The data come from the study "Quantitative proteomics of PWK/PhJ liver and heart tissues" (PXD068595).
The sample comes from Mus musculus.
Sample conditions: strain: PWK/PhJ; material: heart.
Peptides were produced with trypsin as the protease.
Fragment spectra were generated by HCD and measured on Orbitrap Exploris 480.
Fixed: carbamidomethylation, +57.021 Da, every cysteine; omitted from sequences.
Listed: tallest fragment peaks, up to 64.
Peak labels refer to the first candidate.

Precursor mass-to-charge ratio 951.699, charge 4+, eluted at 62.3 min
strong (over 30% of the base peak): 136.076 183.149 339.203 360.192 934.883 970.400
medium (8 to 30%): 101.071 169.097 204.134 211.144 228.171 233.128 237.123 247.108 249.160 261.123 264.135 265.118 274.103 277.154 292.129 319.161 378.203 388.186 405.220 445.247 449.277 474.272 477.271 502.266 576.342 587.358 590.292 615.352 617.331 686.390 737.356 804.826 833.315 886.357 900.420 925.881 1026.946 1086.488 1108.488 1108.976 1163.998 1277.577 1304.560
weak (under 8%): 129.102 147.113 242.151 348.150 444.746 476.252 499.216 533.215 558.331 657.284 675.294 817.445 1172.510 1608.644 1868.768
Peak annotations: y(1) +K 147.113; y(2) +G 204.134; y(3) +N[Deamidated] 319.161; y(5) +RD 590.292; y(6) +F 737.356; y(7) +Y 900.420; y(9) +GE 1086.488; y(11) +SM 1304.560; y(14) +SGC 1608.644; y(14)++ 804.826; y(15)++ +Y 886.357; y(16) +P 1868.768; y(16)++ 934.883; y(17)++ +A 970.400; y(18)++ +L 1026.946; y(20)++ +QY 1172.510; y(22)++ +PL 1277.577; b(2) +YT 265.118; b(3) +I 378.203; b(4) +V 477.271; b(5) +V 576.342; y(1)-H2O 129.102; y(16)-H2O++ 925.881; y(20)-NH3++ 1163.998; b(2)-H2O 247.108; b(3)-H2O 360.192; b(5)-H2O 558.331; b(8)-H2O 817.445; a(2) 237.123; a(4) 449.277; internal AP 169.097; internal PL-CO 183.149; internal PL 211.144; internal PY-CO 233.128; internal LQ 242.151; internal YL-CO 249.160; internal PY 261.123; internal QY-CO 264.135; internal ASD 274.103; internal YL 277.154; internal QY 292.129; internal PLQ 339.203; internal YLAP 445.247; internal QYLA 476.252; internal PLQY 502.266; internal PLQYL 615.352; internal PLQYLA 686.390; Imm-Q 101.071; Imm-Y 136.076
Call: YTIVVSATASDAAPLQYLAPYSGCSMGEYFRDN[Deamidated]GK
How sure: 98%
Mods: deamidation on N33; Calculated monoisotopic mass: 3802.7495 Da; Share of listed intensity explained: 85%; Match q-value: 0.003; Protein match: ATP synthase F(1) complex subunit alpha, mitochondrial (Atp5f1a, Q03265); Organism: Mus musculus; Measured neutral mass: 3802.767 Da; Residues whose order the peaks leave open: Y1-T2, S6-A13, P14-L15, Q16-Y17, S22-C24, S25-M26, G27-E28, R31-D32